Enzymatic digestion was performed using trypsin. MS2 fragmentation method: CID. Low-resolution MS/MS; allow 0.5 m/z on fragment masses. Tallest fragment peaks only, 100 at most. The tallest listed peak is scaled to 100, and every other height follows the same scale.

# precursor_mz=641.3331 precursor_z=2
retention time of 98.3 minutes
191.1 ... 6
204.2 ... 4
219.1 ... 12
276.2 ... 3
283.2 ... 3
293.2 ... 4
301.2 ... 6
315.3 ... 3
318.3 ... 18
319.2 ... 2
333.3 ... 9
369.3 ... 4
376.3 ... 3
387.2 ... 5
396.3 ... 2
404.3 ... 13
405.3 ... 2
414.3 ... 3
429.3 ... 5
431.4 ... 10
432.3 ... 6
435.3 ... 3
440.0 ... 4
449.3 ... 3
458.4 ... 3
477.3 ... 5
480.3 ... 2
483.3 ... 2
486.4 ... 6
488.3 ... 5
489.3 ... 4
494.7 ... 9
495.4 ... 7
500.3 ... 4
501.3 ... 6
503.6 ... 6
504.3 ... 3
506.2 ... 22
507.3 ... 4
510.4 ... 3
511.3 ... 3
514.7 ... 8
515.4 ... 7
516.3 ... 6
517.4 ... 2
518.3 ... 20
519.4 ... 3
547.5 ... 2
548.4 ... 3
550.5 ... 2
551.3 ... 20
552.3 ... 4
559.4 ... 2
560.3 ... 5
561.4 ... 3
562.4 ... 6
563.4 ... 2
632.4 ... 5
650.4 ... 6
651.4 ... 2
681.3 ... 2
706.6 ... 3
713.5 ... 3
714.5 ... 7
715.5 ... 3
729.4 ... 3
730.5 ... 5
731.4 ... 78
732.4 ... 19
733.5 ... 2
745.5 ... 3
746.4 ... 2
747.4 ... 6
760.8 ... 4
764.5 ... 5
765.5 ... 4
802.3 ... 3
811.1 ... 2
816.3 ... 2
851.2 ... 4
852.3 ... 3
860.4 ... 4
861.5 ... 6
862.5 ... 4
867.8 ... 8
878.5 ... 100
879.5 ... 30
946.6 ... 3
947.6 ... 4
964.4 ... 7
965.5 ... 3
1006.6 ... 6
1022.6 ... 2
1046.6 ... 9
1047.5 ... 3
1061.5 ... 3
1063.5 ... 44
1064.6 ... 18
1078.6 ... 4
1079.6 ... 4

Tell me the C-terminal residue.
That is lysine (K).

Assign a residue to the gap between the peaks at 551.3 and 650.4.
Between the peaks lies a gap of 99.1, matching valine (V), for which the residue mass is 99.1.

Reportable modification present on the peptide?
No, nothing to report.

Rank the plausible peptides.
AFGQFVNSLNGK
How sure: 99%

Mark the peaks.
a2+ (191.1), y2+ (204.2), b2+ (219.1), b3+ (276.2), y3+ (318.3), a4+ (376.3), b4-NH3+ (387.2), b4+ (404.3), b4+ isotope (405.3), y4+ (431.4), y5-H2O+ (500.3), y5-NH3+ (501.3), y5+ (518.3), y5+ isotope (519.4), b5+ (551.3), b5+ isotope (552.3), b6+ (650.4), b6+ isotope (651.4), y7+ (731.4), y7+ isotope (732.4), b7-NH3+ (747.4), b7+ (764.5), y8-NH3+ (861.5), y8-NH3+ isotope (862.5), y8+ (878.5), y8+ isotope (879.5), b9-H2O+ (946.6), b9-NH3+ (947.6), b9+ (964.4), b9+ isotope (965.5), y9+ (1006.6), y10-NH3+ (1046.6), y10-NH3+ isotope (1047.5), b10-NH3+ (1061.5), y10+ (1063.5), y10+ isotope (1064.6), b10+ (1078.6), b10+ isotope (1079.6)

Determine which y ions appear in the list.
y2, y3, y4, y5, y7, y8, y9 and y10.